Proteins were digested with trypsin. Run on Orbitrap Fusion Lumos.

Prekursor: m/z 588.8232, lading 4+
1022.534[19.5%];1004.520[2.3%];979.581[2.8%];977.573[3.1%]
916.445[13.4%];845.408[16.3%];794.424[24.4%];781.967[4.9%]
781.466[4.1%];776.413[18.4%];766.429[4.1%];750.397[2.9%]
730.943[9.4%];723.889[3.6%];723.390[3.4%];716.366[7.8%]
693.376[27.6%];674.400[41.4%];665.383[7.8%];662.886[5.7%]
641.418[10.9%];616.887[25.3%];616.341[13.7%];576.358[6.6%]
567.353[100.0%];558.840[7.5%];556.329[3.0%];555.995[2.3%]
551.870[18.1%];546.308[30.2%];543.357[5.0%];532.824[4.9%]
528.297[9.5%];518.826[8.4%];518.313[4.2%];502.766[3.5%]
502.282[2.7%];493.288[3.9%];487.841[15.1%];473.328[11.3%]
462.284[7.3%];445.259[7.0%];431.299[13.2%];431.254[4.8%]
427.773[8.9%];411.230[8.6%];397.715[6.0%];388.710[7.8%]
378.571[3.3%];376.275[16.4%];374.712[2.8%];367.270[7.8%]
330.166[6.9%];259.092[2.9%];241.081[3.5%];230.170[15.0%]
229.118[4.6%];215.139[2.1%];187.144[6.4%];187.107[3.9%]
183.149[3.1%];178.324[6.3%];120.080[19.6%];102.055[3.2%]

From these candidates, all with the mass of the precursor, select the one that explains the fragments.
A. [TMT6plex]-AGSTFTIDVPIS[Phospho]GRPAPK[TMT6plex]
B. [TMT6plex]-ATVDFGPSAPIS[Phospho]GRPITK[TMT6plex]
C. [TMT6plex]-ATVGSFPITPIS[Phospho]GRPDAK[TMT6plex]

A.

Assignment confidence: 99%
Annotated peaks: 120.08: imm. F | 187.14: internal-TI-CO | 215.14: internal-TI | 229.12: internal-ID | 230.17: tag ion | 330.17: internal-TID | 376.28: y1 | 411.23: y9+++ | 427.77: y6++ | 445.26: b3 | 462.28: y7-H3PO4++ | 473.33: y2 | 518.31: a4 | 518.83: y8-H3PO4++ | 528.30: b4-H2O | 546.31: b4 | 567.35: y9-H3PO4++ | 616.34: y9++ | 616.89: y10-H3PO4++ | 641.42: y4 | 665.38: a5 | 674.40: y11-H3PO4++ | 693.38: b5 | 723.39: y11++ | 723.89: y11++ M+1 | 730.94: y12-H3PO4++ | 766.43: a6 | 776.41: b6-H2O | 781.47: y13-H3PO4++ | 781.97: y13-H3PO4++ M+1 | 794.42: b6 | 1004.52: b8-H2O | 1022.53: b8